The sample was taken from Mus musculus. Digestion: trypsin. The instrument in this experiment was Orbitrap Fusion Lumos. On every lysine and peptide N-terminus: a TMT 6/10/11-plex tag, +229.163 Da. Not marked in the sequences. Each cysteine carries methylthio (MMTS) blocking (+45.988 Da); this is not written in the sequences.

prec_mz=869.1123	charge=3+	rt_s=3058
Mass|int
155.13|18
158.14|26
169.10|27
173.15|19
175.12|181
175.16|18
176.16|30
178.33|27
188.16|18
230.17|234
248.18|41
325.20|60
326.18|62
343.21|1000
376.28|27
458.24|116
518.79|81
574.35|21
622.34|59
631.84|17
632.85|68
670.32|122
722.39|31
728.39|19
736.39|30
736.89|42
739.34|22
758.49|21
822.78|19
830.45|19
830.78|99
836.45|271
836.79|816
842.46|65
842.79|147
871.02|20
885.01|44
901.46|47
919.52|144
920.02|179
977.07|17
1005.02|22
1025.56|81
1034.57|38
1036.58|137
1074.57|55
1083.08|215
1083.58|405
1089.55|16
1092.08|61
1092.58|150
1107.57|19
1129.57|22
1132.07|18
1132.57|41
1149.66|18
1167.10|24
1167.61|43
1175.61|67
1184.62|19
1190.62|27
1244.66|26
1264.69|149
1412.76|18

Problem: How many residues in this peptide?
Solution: Number of residues: 16.

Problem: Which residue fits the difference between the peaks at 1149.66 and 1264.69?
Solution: They sit 115.03 apart, and that matches aspartate (D) (residue mass 115.03).

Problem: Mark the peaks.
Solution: 175.12 y1 +R; 343.21 y3 +PA; 458.24 y4 +D; 670.32 y6 +PD; 758.49 b3 +NGK; 1036.58 b5 +YD; 518.79 b5++; 1149.66 b6 +L; 1264.69 b7 +D; 632.85 b7++; 885.01 b9++ +FK; 1132.07 b13++; 325.20 y3-H2O; 326.18 y3-NH3; 739.34 y7-H3PO4; 622.34 y9-H3PO4++; 736.39 y11-H3PO4++; 919.52 b10-H3PO4++; 1025.56 b12-H3PO4++; 1083.08 b13-H3PO4++; 836.45 precursor-H3PO4+++; 169.10 internal PA; 230.17 cleaved tag; 736.89 y11-H3PO4++ isotope; 920.02 b10-H3PO4++ isotope; 1083.58 b13-H3PO4++ isotope; 1132.57 b13++ isotope

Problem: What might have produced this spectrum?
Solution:
1) NGKYDLDFKS[Phospho]PDDPAR 0.99

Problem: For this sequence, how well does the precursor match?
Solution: With a calculated m/z of 869.1137, the error comes to -1.6 ppm.

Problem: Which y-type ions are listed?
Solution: y1, y3, y4 and y6.

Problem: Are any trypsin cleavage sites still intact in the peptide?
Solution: The missed-cleavage count is 2, with no cut after K3 and K9.